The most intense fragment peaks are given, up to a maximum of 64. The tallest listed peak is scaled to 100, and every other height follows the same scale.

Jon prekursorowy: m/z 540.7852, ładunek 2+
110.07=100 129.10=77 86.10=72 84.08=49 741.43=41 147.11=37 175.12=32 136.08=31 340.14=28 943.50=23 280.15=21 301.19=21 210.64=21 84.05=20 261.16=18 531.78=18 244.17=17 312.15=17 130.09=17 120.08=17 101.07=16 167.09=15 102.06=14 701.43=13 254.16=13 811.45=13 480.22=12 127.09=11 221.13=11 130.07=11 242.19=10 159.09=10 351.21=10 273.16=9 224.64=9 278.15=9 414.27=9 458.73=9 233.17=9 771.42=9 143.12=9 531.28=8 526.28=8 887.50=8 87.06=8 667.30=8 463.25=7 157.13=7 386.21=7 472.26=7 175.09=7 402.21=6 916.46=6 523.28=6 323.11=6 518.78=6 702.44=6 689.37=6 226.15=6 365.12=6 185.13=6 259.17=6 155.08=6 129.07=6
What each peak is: imm K-17 = 84.08, imm L/I = 86.10, imm N = 87.06, imm H = 110.07, internal-GP-28 = 127.09, y1-18 = 129.10, y1-17 = 130.09, y1 = 147.11, internal-GP = 155.08, imm W = 159.09, y2-18 = 226.15, y2 = 244.17, y3 = 301.19, a2 = 312.15, b2 = 340.14, y4 = 414.27, b9-18^2 = 458.73, y9^2 = 472.26, precursor-18^2 = 531.78, b6 = 667.30, y8 = 741.43, y9 = 943.50
Candidate peptides:
#1 HW(+15.99)GGNVLGPK - 0.90
Elemental formula: C49H73N15O13
Theoretical neutral mass: 1079.5512 Da
Error: +4.3 ppm
Backbone bonds with an ion: 6 of 9
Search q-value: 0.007
From protein: Large ribosomal subunit protein eL8 (RPL7A, P62424)
Residues: 236-245
Protein's organism: Homo sapiens

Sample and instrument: The sample was prepared from Homo sapiens. Sample details: material: anti-Flag immunoprecipitate from whole-cell lysate; extract: Flag affinity pull-down, SDS-PAGE gel bands. Protein cleavage by trypsin. The peptide ions were fragmented by HCD; the mass spectrometer was Q Exactive HF.